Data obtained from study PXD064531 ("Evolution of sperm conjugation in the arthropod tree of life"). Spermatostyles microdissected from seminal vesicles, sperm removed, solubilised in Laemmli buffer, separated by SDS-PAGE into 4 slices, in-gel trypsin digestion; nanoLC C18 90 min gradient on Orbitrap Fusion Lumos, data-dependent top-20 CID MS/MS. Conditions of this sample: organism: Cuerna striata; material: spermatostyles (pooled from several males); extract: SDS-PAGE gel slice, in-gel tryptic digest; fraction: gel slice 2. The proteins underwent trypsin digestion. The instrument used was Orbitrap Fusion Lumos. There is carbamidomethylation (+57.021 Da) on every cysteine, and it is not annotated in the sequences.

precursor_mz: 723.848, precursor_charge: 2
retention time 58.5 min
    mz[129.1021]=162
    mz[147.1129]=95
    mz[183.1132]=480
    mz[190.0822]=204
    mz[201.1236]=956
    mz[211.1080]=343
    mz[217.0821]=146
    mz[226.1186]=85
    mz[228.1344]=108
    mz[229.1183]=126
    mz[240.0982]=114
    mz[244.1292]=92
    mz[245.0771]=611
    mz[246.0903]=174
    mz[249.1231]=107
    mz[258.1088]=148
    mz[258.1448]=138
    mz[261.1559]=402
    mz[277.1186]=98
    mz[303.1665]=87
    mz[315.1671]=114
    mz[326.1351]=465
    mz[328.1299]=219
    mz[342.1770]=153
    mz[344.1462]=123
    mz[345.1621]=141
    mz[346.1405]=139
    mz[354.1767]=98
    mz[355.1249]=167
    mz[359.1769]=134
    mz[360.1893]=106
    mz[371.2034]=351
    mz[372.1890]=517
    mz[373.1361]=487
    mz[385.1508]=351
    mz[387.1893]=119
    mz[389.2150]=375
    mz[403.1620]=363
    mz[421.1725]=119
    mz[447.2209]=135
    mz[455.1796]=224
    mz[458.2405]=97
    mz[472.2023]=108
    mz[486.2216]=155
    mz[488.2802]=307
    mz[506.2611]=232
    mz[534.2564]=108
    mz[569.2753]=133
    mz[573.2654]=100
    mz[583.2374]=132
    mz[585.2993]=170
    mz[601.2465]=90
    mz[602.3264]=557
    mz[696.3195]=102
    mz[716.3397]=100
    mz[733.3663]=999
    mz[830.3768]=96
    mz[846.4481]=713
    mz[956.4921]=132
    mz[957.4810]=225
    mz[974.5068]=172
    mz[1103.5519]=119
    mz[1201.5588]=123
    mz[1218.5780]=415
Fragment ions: 147.1129 y(1) +K, 261.1559 y(2) +N, 389.2150 y(3) +Q, 488.2802 y(4) +V, 602.3264 y(5) +N, 733.3663 y(6) +M, 846.4481 y(7) +I, 974.5068 y(8) +Q, 1103.5519 y(9) +E, 1218.5780 y(10) +D, 229.1183 b(2) +EV, 344.1462 b(3) +D, 601.2465 b(5) +EQ, 129.1021 y(1)-H2O, 244.1292 y(2)-NH3, 371.2034 y(3)-H2O, 372.1890 y(3)-NH3, 585.2993 y(5)-NH3, 716.3397 y(6)-NH3, 957.4810 y(8)-NH3, 1201.5588 y(10)-NH3, 211.1080 b(2)-H2O, 326.1351 b(3)-H2O, 455.1796 b(4)-H2O, 583.2374 b(5)-H2O, 696.3195 b(6)-H2O, 201.1236 a(2), 217.0821 int(DE-CO), 228.1344 int(VQ), 240.0982 int(EQ-H2O), 245.0771 int(DE), 246.0903 int(MN), 258.1088 int(EQ), 342.1770 int(NVQ), 345.1621 int(MNV), 355.1249 int(DEQ-H2O), 359.1769 int(IMN), 373.1361 int(DEQ), 458.2405 int(IMNV), 472.2023 int(VDEQ), 486.2216 int(DEQI)
Leading candidate: EVDEQIMNVQNK (confidence 0.99)
Modified residues: none
Calculated mass: 1445.6820 Da
Cleavages seen: 10 of 11
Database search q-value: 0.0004
From protein: Tubulin beta chain (g.28965, A0A1B6FQ04)
Position in protein: 325-336
Observed mass: 1445.681 Da